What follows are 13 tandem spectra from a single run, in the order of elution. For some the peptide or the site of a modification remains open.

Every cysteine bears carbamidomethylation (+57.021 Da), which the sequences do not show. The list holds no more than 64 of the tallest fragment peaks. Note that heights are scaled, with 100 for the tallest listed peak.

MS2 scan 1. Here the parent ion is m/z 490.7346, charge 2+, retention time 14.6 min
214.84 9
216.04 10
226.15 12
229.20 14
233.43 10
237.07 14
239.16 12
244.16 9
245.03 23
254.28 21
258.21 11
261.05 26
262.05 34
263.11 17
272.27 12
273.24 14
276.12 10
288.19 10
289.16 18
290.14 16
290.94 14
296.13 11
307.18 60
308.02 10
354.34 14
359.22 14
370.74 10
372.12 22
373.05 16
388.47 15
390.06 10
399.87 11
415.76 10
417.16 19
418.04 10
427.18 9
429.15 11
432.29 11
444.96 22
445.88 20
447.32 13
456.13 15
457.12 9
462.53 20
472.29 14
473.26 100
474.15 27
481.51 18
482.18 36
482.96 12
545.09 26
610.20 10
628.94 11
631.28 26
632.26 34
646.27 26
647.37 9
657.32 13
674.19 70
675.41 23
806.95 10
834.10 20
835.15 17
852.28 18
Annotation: 674.19 b5, 307.18 y2, 545.09 b4, 417.16 b3, 237.07 b2-NH3, 226.15 a2
Candidate sequences:
1. RPYQECK (good)
Elemental formula: C41H65N13O13S
Intensity explained: 17%
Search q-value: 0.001
Organism: Bacillus subtilis
Order not shown by the fragments: R1-Y3, C6-K7

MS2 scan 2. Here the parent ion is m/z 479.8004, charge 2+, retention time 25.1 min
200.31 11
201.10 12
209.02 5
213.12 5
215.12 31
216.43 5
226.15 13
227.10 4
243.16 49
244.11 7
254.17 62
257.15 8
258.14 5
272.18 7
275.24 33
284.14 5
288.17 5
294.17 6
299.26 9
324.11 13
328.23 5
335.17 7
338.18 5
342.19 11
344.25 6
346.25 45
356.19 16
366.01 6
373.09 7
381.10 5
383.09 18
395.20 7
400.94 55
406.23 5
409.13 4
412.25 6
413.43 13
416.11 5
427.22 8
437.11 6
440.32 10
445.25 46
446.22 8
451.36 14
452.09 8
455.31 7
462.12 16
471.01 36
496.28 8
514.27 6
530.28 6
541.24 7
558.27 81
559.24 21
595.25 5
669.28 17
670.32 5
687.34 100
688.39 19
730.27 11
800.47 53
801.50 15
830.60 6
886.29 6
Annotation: 687.34 y6, 558.27 y5, 254.17 b3-H2O, 400.94 y7++ or b4, 800.47 y7, 445.25 y4, 346.25 y3, 471.01 parent-H2O++, 275.24 y2, 559.24 y5 isotope, 688.39 y6 isotope, 383.09 b4-H2O, 669.28 y6-H2O, 801.50 y7 isotope, 451.36 y8++, 446.22 y4 isotope, 496.28 b5-H2O, 257.15 y2-H2O, 272.18 b3, 541.24 y5-NH3, 514.27 b5, 344.25 y6++, 595.25 b6-H2O, 328.23 y3-H2O
Candidate sequences:
1. GTLELVAKK (firm)
Elemental formula: C43H79N11O13
Intensity explained: 65%
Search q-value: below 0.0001
Organism: Bacillus subtilis
Order not shown by the fragments: none

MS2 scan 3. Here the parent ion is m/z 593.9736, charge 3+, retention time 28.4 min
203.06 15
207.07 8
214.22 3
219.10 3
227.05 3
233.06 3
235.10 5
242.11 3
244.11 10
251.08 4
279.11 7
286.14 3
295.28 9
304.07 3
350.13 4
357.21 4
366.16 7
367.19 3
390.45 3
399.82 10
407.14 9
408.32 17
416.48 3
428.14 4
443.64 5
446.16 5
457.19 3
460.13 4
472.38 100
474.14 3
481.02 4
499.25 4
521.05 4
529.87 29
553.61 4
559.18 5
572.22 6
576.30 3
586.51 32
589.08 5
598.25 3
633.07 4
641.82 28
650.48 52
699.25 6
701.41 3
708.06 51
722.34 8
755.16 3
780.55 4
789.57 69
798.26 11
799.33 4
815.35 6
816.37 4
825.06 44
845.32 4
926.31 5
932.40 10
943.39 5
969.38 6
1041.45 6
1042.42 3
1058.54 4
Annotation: 529.87 b9++, 722.34 y6, 559.18 y5, 446.16 y4, 499.25 b4, 1058.54 b9, 598.25 b5
Candidate sequences:
1. KEQLVTCAQYINNAK (good)
Elemental formula: C76H126N22O25S
Intensity explained: 8%
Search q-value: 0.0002
Organism: Bacillus subtilis
Order not shown by the fragments: K1-L4, T6-Q9, N12-K15

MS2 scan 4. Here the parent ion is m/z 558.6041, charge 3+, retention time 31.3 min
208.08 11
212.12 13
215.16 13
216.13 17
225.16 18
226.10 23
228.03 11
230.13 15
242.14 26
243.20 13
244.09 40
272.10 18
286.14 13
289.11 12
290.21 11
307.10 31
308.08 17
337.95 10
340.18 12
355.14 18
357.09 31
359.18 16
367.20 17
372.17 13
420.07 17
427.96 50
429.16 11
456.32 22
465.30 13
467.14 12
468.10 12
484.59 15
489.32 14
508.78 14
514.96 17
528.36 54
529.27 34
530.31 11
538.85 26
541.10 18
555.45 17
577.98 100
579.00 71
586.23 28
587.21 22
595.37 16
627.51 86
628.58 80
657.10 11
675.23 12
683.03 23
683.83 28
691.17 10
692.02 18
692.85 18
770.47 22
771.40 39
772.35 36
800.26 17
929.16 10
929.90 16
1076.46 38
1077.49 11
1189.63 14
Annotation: 627.51 b10++, 1076.46 y8, 307.10 y2, 242.14 b2, 538.85 y8++, 225.16 b2-NH3, 800.26 y6, 420.07 y3, 595.37 y9++, 1189.63 y9, 465.30 y7++, 289.11 y2-H2O, 468.10 b4-NH3, 467.14 b4-H2O, 1077.49 y8 isotope
Candidate sequences:
1. IQNEIFENEHICK (firm)
Elemental formula: C72H112N20O24S
Intensity explained: 23%
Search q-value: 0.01
Organism: Bacillus subtilis
Order not shown by the fragments: I1-Q2, N3-E4, N8-H10, C12-K13

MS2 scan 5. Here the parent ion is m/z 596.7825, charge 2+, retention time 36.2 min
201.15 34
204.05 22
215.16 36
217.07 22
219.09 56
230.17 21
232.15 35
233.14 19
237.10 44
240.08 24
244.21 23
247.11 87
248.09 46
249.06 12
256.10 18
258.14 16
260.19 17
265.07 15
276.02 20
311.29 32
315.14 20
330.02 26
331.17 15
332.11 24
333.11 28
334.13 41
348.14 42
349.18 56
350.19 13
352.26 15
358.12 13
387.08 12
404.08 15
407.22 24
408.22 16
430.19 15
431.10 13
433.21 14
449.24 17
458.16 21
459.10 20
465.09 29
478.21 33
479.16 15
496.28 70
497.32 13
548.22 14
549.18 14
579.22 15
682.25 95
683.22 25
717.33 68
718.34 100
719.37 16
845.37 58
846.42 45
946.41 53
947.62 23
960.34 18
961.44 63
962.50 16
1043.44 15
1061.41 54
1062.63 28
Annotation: 682.25 y6, 247.11 b2, 496.28 y4, 845.37 y7, 219.09 a2, 349.18 y3, 1061.41 y9, 946.41 y8, 348.14 b3, 330.02 b3-H2O, 683.22 y6 isotope, 332.11 y3-NH3, 1043.44 y9-H2O, 497.32 y4 isotope, 350.19 y3 isotope
Candidate sequences:
1. MDTYSVFTTK (firm)
Elemental formula: C53H81N11O18S
Intensity explained: 35%
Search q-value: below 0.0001
Organism: Bacillus subtilis
Order not shown by the fragments: S5-V6, T8-K10

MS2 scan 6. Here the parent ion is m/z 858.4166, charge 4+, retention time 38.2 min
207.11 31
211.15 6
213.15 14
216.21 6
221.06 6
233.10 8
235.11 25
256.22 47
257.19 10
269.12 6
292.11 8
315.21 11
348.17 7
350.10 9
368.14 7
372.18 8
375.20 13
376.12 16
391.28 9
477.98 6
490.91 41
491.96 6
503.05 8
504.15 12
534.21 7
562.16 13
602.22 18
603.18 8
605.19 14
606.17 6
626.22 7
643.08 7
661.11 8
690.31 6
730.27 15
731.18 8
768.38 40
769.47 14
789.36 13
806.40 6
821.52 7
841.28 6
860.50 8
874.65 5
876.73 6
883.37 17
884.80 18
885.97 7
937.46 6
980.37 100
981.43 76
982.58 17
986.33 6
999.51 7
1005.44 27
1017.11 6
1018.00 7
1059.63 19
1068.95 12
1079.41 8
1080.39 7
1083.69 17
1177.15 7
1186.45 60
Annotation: 980.37 y8, 981.43 y8 isotope, 256.22 b3, 490.91 y8++, 768.38 y6, 884.80 y15++, 1083.69 b19++, 883.37 y7, 769.47 y6 isotope, 605.19 b6 or y5, 375.20 y3, 504.15 y4, 1068.95 y18++, 1079.41 y9, 1080.39 y9 isotope, 1017.11 b18-H2O++
Candidate sequences:
1. ALAYGEQTNIPHHMVKPYDGEVPDYTESLR (good)
Elemental formula: C152H228N40O49S
Intensity explained: 46%
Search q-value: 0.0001
Organism: Bacillus subtilis
Order not shown by the fragments: A1-A3, Y4-H12, H13-V15, K16-D19, G20-E21, Y25-T26, S28-R30

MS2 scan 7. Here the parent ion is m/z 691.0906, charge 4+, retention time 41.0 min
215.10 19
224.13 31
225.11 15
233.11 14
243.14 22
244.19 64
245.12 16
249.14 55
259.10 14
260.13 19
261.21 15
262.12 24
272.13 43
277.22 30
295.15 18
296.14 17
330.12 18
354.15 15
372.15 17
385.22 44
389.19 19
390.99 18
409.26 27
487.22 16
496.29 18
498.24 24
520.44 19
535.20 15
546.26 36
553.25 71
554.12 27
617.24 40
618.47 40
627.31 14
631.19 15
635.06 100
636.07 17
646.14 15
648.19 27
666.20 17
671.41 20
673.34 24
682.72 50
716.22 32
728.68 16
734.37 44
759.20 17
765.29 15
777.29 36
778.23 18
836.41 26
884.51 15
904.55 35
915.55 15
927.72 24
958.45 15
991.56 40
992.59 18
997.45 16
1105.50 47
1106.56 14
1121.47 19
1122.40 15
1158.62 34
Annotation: 991.56 y8, 777.29 y6, 648.19 y5, 671.41 b12++, 389.19 y3, 520.44 y4, 260.13 b5++, 1121.47 b20++, 992.59 y8 isotope, 778.23 y6 isotope, 496.29 y8++, 372.15 y3-NH3, 759.20 y6-H2O or b7-NH3, 354.15 a4, 631.19 y5-NH3
Candidate sequences:
1. VGKPHCPEHGIEITSQTIEQMVDR (good)
Elemental formula: C116H189N35O39S2
Intensity explained: 19%
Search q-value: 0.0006
Organism: Bacillus subtilis
Order not shown by the fragments: V1-H5, C6-E12, I13-Q16, T17-I18, V22-R24

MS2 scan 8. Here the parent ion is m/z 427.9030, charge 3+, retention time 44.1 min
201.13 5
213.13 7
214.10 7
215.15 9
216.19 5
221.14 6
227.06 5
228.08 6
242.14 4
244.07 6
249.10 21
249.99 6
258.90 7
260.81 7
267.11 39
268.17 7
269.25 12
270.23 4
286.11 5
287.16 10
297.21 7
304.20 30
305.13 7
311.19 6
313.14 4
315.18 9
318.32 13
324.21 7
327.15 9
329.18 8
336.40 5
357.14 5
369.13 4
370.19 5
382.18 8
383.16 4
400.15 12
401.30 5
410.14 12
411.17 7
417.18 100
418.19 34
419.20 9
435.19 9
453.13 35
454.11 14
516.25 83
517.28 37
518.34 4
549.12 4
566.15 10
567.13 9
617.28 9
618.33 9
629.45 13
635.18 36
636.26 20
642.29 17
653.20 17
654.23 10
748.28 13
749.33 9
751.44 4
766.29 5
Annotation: 417.18 y3, 516.25 y4, 267.11 b2, 517.28 y4 isotope, 453.13 b3, 418.19 y3 isotope, 304.20 y2, 249.10 b2-H2O, 653.20 b5, 454.11 b3 isotope, 629.45 y5, 748.28 b6-H2O, 318.32 b5-H2O++, 400.15 y3-NH3, 566.15 b4, 287.16 y2-NH3, 327.15 b5++, 435.19 b3-H2O, 315.18 y5++, 766.29 b6, 286.11 y2-H2O
Candidate sequences:
1. EHWISIVLER (firm)
Elemental formula: C59H92N16O16
Intensity explained: 61%
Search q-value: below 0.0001
Organism: Bacillus subtilis
Order not shown by the fragments: E1-H2, E9-R10

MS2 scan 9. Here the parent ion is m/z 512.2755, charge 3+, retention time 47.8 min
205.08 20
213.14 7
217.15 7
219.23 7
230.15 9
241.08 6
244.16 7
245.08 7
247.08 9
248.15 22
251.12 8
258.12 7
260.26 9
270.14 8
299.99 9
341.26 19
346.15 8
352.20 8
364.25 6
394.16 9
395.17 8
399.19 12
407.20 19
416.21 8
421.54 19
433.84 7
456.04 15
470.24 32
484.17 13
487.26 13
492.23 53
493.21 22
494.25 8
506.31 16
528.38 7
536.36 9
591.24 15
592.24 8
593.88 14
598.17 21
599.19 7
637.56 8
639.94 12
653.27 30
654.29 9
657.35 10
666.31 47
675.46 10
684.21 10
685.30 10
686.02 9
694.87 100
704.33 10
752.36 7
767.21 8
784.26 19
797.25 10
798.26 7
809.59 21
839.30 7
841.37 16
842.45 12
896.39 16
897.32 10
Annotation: 694.87 b13++ or y13++, 492.23 y4, 666.31 y12++, 248.15 y2, 493.21 y4 isotope, 205.08 b2, 421.54 y7++, 407.20 b8-H2O++, 506.31 parent-H2O+++, 841.37 y7, 591.24 y5, 593.88 y10++, 704.33 y6, 230.15 y2-H2O, 637.56 y11++, 416.21 b8++, 244.16 b3-H2O, 528.38 y9++
Candidate sequences:
1. FGGSMTLHIVPFTK (firm)
Elemental formula: C72H111N17O18S
Intensity explained: 45%
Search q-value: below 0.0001
Organism: Bacillus subtilis
Order not shown by the fragments: F1-G2, T6-L7, P11-F12, T13-K14

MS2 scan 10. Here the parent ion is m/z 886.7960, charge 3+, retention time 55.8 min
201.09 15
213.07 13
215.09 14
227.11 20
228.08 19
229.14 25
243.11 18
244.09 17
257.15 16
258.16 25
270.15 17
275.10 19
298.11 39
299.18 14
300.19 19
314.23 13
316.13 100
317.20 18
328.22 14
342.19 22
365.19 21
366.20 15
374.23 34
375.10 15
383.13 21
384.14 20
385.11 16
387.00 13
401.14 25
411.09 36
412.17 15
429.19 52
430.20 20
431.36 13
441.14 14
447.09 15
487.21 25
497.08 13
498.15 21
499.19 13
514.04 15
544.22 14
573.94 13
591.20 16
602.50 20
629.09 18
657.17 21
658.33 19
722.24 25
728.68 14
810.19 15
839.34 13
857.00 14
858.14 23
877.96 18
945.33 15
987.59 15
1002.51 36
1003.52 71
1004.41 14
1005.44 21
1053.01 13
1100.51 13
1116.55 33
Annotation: 298.11 b3, 722.24 y7, 1005.44 y10, 227.11 b2, 275.10 y2, 270.15 a3, 591.20 y6, 257.15 y2-H2O, 1100.51 y11-H2O
Candidate sequences:
1. IIASVNPQETTEQELGLLMAGSTQK (good)
Elemental formula: C113H192N30O41S
Intensity explained: 14%
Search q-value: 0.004
Organism: Bacillus subtilis
Order not shown by the fragments: S4-L15, G16-L18, A20-T23, Q24-K25

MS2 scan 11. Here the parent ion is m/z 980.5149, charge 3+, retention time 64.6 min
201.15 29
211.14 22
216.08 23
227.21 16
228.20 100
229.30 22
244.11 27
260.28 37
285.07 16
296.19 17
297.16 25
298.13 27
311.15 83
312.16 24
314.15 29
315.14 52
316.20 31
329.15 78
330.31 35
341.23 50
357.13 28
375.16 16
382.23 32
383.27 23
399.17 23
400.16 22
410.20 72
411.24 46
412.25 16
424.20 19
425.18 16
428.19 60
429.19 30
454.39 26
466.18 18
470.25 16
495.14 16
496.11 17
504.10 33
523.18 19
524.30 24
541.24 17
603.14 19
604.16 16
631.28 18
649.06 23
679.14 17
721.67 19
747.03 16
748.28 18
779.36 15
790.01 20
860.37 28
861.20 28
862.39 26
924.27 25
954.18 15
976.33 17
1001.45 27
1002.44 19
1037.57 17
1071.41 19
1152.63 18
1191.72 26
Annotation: 228.20 b2, 311.15 b3-H2O, 329.15 b3, 410.20 b4-H2O, 428.19 b4, 260.28 y2, 504.10 y4, 860.37 y8, 357.13 y3-H2O, 524.30 b5-NH3, 211.14 b2-NH3, 603.14 y5, 541.24 b5, 375.16 y3
Candidate sequences:
1. INTVLPSMFSVVILHAANGDGEAVEDLK (good)
Elemental formula: C130H211N33O42S
Intensity explained: 35%
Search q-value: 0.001
Organism: Bacillus subtilis
Order not shown by the fragments: I1-N2, P6-D20, G21-A23, L27-K28

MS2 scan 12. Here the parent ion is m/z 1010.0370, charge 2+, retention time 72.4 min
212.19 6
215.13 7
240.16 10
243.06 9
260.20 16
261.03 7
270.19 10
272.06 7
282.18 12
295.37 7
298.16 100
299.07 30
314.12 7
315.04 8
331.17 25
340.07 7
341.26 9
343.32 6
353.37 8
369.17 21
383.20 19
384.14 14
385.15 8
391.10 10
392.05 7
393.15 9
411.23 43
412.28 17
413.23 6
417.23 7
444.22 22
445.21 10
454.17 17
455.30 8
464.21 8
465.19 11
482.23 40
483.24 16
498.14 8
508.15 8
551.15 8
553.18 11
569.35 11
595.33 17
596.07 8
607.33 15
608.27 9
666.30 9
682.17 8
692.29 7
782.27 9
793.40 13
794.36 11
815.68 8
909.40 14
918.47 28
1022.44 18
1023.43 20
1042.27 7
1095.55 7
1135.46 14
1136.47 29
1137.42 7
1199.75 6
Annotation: 482.23 b5, 331.17 y3, 444.22 y4, 1022.44 y8, 454.17 a5, 595.33 b6, 483.24 b5 isotope, 260.20 y2, 607.33 y5, 1135.46 y9, 793.40 y6, 282.18 b3, 465.19 b5-NH3, 666.30 b7, 243.06 y2-NH3, 464.21 b5-H2O, 314.12 y3-NH3
Candidate sequences:
1. IAPAEIASMLNDWYLAIK (firm)
Elemental formula: C94H147N21O26S
Intensity explained: 30%
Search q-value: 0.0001
Organism: Bacillus subtilis
Order not shown by the fragments: I1-P3, A4-E5, S8-M9, N11-D12, I17-K18

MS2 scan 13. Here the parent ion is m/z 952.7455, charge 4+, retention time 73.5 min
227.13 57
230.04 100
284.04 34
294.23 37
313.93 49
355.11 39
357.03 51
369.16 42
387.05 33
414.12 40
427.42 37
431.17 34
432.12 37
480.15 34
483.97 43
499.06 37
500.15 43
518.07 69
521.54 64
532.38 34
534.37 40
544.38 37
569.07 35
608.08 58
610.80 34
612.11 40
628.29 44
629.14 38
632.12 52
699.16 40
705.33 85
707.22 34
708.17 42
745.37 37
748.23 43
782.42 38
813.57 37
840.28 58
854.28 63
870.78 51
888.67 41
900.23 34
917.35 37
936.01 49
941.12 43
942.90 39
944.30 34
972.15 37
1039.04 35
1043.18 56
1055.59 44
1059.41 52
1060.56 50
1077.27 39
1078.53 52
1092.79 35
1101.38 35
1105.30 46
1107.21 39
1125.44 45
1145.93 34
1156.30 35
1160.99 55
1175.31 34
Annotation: 854.28 y8, 608.08 y6, 1125.44 y11, 414.12 b4, 294.23 y2, 1156.30 y23++, 707.22 y7
Candidate sequences:
1. DGKLPVVNFAAGGVATPADAALM[+15.9949]MQLGADGVFVGSGIFK (tentative)
2. DGKLPVVNFAAGGVATPADAALMM[+15.9949]QLGADGVFVGSGIFK (speculative)
Organism: Bacillus subtilis

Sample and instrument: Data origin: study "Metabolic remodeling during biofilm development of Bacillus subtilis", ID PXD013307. Organism: Bacillus subtilis subsp. subtilis NCIB 3610 = ATCC 6051 = DSM 10. Sample conditions: strain: NCIB 3610; material: pellicle biofilm cells; time: 28 h. Protein cleavage by trypsin. For these spectra the fragmentation method was HCD. MS2 resolution: low (0.5 m/z tolerance).